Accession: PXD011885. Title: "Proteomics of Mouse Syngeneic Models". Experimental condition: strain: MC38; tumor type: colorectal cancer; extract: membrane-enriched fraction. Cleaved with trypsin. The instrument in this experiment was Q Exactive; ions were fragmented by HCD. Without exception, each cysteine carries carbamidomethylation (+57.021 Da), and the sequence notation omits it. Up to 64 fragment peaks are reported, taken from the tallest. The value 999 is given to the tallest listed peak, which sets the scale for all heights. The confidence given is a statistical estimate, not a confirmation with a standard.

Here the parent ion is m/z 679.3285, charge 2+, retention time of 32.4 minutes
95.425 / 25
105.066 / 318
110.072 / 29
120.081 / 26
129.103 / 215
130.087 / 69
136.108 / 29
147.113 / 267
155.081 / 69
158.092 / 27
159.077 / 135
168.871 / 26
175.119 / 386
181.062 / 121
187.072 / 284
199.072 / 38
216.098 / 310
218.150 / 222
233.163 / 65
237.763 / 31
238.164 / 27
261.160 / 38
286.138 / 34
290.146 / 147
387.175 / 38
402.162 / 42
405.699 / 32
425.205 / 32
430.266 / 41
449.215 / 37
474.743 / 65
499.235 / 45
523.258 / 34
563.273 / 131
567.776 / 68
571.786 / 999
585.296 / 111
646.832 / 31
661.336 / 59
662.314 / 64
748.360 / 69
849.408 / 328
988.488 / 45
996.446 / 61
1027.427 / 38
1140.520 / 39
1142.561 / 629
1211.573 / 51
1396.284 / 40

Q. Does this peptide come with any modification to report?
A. None.

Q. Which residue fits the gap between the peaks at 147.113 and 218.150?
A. A gap of 71.037 fits alanine (A), residue mass 71.037.

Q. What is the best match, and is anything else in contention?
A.
1. SQPGPCRDEIAK: very likely, 90%

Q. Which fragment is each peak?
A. 129.103 is y1-H2O, 130.087 is y1-NH3, 147.113 is y1, 155.081 is int PG, 199.072 is b2-NH3, 216.098 is b2, 218.150 is y2, 449.215 is b5-H2O, 523.258 is y9++, 563.273 is y10-NH3++, 571.786 is y10++, 988.488 is y8, 1027.427 is b9, 1140.520 is b10, 1142.561 is y10

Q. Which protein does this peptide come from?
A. A-kinase anchor protein 1, mitochondrial (Akap1, O08715), residues 115 to 126.

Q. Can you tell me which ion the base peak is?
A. At m/z 571.786: y10++, corresponding to the last 10 residues (PGPCRDEIAK), charge 2+.